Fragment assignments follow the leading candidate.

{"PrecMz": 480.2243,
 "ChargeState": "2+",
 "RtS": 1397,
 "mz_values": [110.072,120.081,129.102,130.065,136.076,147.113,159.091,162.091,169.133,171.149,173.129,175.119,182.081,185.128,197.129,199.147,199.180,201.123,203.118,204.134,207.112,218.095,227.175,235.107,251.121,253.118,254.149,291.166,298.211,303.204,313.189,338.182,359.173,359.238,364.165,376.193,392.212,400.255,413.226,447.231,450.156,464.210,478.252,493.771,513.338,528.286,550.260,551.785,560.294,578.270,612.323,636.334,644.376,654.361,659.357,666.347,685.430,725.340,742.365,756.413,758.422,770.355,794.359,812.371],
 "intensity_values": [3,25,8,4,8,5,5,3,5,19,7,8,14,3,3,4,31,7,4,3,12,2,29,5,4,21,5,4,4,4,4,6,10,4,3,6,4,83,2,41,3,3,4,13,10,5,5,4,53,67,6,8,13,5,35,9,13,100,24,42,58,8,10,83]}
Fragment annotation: 175.119 (y1), 376.193 (y3), 447.231 (y4), 578.270 (y5), 725.340 (y6), 812.371 (y7), 235.107 (b2), 794.359 (y7-H2O), 364.165 (b3-H2O), 207.112 (a2), 120.081 (imm(F))
Shortlist: {"FSFMANSR": "99%"}
Modifications: none; Formula: C42H62N12O12S; Theoretical neutral mass: 958.4331 Da; Precursor error: +1.0 ppm; Share of listed intensity explained: 36%; Residues whose order the peaks leave open: N6-S7

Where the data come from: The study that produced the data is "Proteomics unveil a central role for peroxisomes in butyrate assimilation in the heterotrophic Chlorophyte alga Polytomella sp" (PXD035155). Taxonomy: Polytomella sp. SAG 198.80. Conditions of this sample: strain: SAG 198.80; material: cells; medium: HBP medium with butyrate (1 gC/L); time: exponential growth phase. The proteins had been digested by trypsin. The instrument was Q Exactive HF.